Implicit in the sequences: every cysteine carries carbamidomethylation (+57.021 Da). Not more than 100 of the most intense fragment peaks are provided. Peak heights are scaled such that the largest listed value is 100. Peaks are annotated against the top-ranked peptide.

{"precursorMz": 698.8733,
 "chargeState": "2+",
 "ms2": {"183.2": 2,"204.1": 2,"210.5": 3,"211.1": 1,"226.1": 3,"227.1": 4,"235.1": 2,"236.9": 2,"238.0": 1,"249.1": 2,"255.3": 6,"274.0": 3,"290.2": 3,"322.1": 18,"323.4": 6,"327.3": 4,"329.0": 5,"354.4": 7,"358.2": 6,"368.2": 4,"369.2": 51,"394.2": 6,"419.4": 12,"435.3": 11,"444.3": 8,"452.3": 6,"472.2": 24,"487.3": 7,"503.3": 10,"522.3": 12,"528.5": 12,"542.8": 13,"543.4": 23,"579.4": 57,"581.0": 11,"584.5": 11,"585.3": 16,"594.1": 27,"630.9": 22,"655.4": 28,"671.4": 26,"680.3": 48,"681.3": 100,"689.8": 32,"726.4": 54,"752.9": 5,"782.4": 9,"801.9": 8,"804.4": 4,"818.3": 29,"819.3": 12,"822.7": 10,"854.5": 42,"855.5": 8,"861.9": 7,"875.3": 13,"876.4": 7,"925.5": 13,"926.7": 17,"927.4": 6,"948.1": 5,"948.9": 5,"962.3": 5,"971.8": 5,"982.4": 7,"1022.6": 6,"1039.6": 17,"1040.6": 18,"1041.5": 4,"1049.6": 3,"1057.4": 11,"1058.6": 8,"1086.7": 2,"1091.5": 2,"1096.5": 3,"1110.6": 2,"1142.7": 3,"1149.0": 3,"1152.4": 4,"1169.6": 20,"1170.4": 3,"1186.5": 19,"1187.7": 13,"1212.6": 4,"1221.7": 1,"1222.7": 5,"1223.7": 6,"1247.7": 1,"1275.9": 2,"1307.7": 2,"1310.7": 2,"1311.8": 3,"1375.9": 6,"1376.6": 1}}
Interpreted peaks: y5 = 579.4; y6 = 726.4; y7 = 854.5; prec-H2O++ = 689.8; b7 = 818.3; y10++ = 594.1; b6 = 671.4; b4 = 472.2; b5 = 543.4; y10-NH3 = 1169.6; y10 = 1186.5; y2 = 322.1; y9 = 1039.6; y10 M+1 = 1187.7; y8 = 925.5; b8 = 875.3; b7 M+1 = 819.3; y4 = 522.3; y3 = 435.3; a4 = 444.3; y7 M+1 = 855.5; b8 M+1 = 876.4; y9-NH3 = 1022.6; b3 = 358.2; b9 = 962.3; b11 = 1222.7; y10-NH3 M+1 = 1170.4; a2 = 183.2; b2 = 211.1
Proposed peptide: [Delta:H(2)C(2)]-ALFNAQFGSIFR [very likely]
PTMs: an acetaldehyde adduct on the N-terminus
Backbone bonds with an ion: 10 of 11
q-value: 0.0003
Organism: Homo sapiens
Observed mass: 1395.732 Da

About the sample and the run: Sample species: Homo sapiens. Experimental condition: strain: MCF-7; material: cells; extract: immunoprecipitate, in-gel trypsin digest. Digestion enzyme: trypsin. Fragment masses are of low resolution, good to about 0.5 m/z.